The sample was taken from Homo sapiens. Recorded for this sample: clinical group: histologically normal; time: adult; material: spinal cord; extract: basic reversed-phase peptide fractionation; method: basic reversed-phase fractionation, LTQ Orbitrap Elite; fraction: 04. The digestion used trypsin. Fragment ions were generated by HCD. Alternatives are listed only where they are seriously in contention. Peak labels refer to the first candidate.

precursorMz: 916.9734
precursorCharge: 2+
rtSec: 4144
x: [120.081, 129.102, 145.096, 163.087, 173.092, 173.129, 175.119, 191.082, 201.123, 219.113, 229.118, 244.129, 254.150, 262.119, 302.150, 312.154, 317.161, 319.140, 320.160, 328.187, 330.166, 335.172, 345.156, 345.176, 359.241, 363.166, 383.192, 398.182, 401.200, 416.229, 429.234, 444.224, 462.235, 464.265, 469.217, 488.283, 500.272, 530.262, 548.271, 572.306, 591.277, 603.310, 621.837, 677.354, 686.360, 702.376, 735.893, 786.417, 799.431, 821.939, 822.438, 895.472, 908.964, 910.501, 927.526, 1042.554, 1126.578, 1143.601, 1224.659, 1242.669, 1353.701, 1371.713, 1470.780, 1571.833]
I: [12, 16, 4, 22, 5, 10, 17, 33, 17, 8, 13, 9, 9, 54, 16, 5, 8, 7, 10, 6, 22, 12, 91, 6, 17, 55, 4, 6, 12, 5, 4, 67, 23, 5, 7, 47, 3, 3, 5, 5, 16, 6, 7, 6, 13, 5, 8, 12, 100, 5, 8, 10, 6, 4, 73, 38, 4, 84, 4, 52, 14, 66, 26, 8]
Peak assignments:
175.119,y1+ +R
359.241,y3+ +AL
488.283,y4+ +E
603.310,y5+ +D
702.376,y6+ +V
799.431,y7+ +P
927.526,y8+ +K
464.265,y8++
1042.554,y9+ +D
1143.601,y10+ +T
572.306,y10++
1242.669,y11+ +V
621.837,y11++
1371.713,y12+ +E
686.360,y12++
1470.780,y13+ +V
735.893,y13++
1571.833,y14+ +T
786.417,y14++
821.939,y15++ +A
191.082,b1+ +[Carbamyl]-F
262.119,b2+ +A
363.166,b3+ +T
462.235,b4+ +V
591.277,b5+ +E
910.501,y8-NH3+
1126.578,y10-NH3+
1224.659,y11-H2O+
1353.701,y12-H2O+
677.354,y12-H2O++
345.156,b3-H2O+
444.224,b4-H2O+
163.087,a1+
335.172,a3+
145.096,int(AT-CO)
173.092,int(AT)
173.129,int(TV-CO)
201.123,int(TV)
229.118,int(VE)
244.129,int(DK)
312.154,int(PVD)
328.187,int(VEV)
330.166,int(TVE)
345.176,int(TDK)
401.200,int(ATVE)
429.234,int(TVEV)
120.081,imm F
822.438,y15++ iso1
First choice: [Carbamyl]-FATVEVTDKPVDEALR
Chance of being right: 99%
Chemical formula: C80H129N21O28
Precursor error: +0.4 ppm
From protein: Heme-binding protein 1 (HEBP1, Q9NRV9)
Precursor neutral mass: 1831.932 Da